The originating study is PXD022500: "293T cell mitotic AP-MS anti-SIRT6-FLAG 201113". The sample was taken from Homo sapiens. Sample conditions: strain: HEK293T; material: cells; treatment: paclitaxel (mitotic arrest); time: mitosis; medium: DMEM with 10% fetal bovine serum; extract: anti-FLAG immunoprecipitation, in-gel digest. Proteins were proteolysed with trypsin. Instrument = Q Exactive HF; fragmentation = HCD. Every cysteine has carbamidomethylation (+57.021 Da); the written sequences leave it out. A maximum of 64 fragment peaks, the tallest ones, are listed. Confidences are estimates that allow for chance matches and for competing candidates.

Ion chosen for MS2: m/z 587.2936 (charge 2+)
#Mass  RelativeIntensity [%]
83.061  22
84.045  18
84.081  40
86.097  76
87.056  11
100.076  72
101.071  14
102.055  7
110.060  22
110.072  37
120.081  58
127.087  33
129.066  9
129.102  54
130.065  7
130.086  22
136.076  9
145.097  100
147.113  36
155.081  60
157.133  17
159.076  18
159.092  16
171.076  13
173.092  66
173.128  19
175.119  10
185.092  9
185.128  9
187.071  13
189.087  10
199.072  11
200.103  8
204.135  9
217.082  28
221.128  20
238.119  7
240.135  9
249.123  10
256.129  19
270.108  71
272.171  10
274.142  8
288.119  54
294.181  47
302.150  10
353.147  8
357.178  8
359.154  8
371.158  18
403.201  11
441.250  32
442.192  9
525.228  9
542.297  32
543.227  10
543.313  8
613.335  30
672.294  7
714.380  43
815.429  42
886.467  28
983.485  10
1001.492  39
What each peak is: y1+ at 147.11, y2+ at 294.18, y3+ at 441.25, y4+ at 542.30, y5+ at 613.34, y6+ at 714.38, y7+ at 815.43, y8+ at 886.47, y9+ at 1001.49, b2+ at 173.09, b3+ at 288.12, b4+ at 359.15, y1-H2O+ at 129.10, y1-NH3+ at 130.09, y9-H2O+ at 983.49, b2-H2O+ at 155.08, b3-H2O+ at 270.11, b5-H2O+ at 442.19, a2+ at 145.10, int(DA-CO) at 159.08, int(DA) at 187.07, int(TD-CO) at 189.09, int(TD-H2O) at 199.07, int(TD) at 217.08, int(TF-CO) at 221.13, int(TF) at 249.12, int(ATT-H2O) at 256.13, int(ATT) at 274.14, immonium K-NH3 at 84.08, immonium F at 120.08
Possible sequences: {"ATDATTATFFK": "99%"}
Formula: C53H80N12O18
Calculated mass: 1172.5714 Da
Precursor error: +1.1 ppm
Bond coverage: 9 of 10
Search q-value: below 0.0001
Source protein: G patch domain-containing protein 2-like (GPATCH2L, Q9NWQ4)
Residues: 462-472
Order not shown by the fragments: A1-T2